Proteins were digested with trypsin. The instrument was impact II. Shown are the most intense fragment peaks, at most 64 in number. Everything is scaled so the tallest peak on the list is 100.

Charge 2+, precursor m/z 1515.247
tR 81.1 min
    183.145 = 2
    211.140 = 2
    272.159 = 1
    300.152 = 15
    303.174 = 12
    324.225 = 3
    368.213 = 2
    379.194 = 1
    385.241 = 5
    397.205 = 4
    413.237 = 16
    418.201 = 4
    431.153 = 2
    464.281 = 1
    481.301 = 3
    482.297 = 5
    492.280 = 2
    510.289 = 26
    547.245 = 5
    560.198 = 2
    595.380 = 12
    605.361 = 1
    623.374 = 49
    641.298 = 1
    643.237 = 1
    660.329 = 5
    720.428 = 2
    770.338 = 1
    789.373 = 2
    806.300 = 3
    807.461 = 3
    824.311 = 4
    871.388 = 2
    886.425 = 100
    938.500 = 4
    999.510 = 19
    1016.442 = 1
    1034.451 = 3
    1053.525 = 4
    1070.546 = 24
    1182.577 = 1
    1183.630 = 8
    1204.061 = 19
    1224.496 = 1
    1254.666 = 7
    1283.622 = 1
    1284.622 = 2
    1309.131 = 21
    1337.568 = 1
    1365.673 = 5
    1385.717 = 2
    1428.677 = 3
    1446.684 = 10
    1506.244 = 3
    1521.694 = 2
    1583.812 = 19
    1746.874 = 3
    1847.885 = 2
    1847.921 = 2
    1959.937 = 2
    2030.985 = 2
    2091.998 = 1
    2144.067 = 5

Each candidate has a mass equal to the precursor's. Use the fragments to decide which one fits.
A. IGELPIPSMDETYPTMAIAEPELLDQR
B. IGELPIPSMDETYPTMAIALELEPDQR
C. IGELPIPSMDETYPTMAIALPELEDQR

Pick C, IGELPIPSMDETYPTMAIALPELEDQR. Counting the matched b and y ions gives 27 for A, 29 for B and 32 for C.

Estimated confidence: almost certain
What each peak is:
m/z 272.16: a3
m/z 300.15: b3
m/z 303.17: y2
m/z 324.23: int(LPI)
m/z 385.24: a4
m/z 397.21: int(GELP)
m/z 413.24: b4
m/z 418.20: y3
m/z 482.30: a5
m/z 492.28: b5-H2O
m/z 510.29: b5
m/z 547.25: y4
m/z 560.20: int(PSMDE)
m/z 595.38: a6
m/z 605.36: b6-H2O
m/z 623.37: b6
m/z 641.30: int(PIPSMD)
m/z 660.33: y5
m/z 720.43: b7
m/z 789.37: y6
m/z 807.46: b8
m/z 886.43: y7
m/z 938.50: b9
m/z 999.51: y8
m/z 1053.53: b10
m/z 1070.55: y9
m/z 1182.58: b11
m/z 1183.63: y10
m/z 1204.06: y21++
m/z 1254.67: y11
m/z 1283.62: b12
m/z 1309.13: y23++
m/z 1365.67: y24++
m/z 1385.72: y12
m/z 1428.68: b13-H2O
m/z 1446.68: b13
m/z 1506.24: p-H2O++
m/z 1583.81: y14
m/z 1746.87: y15
m/z 1847.92: y16
m/z 1959.94: b18
m/z 2030.99: b19
m/z 2092.00: y18
m/z 2144.07: b20